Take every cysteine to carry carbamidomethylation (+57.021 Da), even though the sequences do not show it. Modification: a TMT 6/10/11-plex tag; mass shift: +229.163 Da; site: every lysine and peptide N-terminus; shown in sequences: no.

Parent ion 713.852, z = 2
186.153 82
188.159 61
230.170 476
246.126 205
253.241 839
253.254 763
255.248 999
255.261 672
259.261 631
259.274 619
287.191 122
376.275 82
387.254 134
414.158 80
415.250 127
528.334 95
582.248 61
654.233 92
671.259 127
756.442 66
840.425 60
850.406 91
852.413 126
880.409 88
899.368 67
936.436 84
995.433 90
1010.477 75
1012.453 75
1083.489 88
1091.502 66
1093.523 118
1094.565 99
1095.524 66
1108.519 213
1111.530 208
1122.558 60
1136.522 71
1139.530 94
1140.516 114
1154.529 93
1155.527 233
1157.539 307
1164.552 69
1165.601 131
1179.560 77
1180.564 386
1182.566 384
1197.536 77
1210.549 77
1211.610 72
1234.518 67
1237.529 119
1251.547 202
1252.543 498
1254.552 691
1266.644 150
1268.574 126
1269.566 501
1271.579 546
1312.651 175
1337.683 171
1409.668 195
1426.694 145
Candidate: GQLVEQESATN and a sodium ion in place of a proton (+21.982 Da), position not fixed by the fragments [35%]; other [65%]
Precursor neutral mass: 1425.689 Da
Annotated peaks:
186.153 82 unknown
188.159 61 unknown
230.170 476 intact tag
246.126 205 unknown
253.241 839 unknown
253.254 763 unknown
255.248 999 unknown
255.261 672 unknown
259.261 631 unknown
259.274 619 unknown
287.191 122 b1
376.275 82 unknown
387.254 134 a2
414.158 80 unknown
415.250 127 b2
528.334 95 b3
582.248 61 unknown
654.233 92 y6-NH3
671.259 127 y6
756.442 66 b5
840.425 60 unknown
850.406 91 unknown
852.413 126 unknown
880.409 88 unknown
899.368 67 y8
936.436 84 unknown
995.433 90 y9-NH3
1010.477 75 unknown
1012.453 75 y9
1083.489 88 unknown
1091.502 66 unknown
1093.523 118 unknown
1094.565 99 a8
1095.524 66 unknown
1108.519 213 unknown
1111.530 208 unknown
1122.558 60 b8
1136.522 71 unknown
1139.530 94 unknown
1140.516 114 y10
1154.529 93 unknown
1155.527 233 unknown
1157.539 307 unknown
1164.552 69 unknown
1165.601 131 unknown
1179.560 77 unknown
1180.564 386 unknown
1182.566 384 unknown
1197.536 77 unknown
1210.549 77 unknown
1211.610 72 unknown
1234.518 67 unknown
1237.529 119 unknown
1251.547 202 unknown
1252.543 498 unknown
1254.552 691 unknown
1266.644 150 unknown
1268.574 126 unknown
1269.566 501 unknown
1271.579 546 unknown
1312.651 175 unknown
1337.683 171 unknown
1409.668 195 unknown
1426.694 145 p

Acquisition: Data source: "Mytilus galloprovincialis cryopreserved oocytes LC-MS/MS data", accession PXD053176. Sample origin: Mytilus galloprovincialis. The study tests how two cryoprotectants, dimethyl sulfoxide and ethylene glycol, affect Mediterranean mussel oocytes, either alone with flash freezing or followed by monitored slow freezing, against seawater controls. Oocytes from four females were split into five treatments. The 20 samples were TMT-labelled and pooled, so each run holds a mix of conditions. Protein extraction, acetone precipitation, TCEP reduction, iodoacetamide alkylation, trypsin digestion, TMT10plex labelling, multiplexing and pre-fractionation into 8 fractions; LC-ESI-MS/MS on an LTQ Orbitrap Elite. Experimental condition: material: oocytes; multiplexed conditions: seawater control, DMSO 1.5 M, ethylene glycol 1.5 M, each cryoprotectant with flash freezing or monitored slow freezing; fraction: 1. Proteolytic enzyme: trypsin. Measurements were performed with LTQ Orbitrap Elite as the instrument.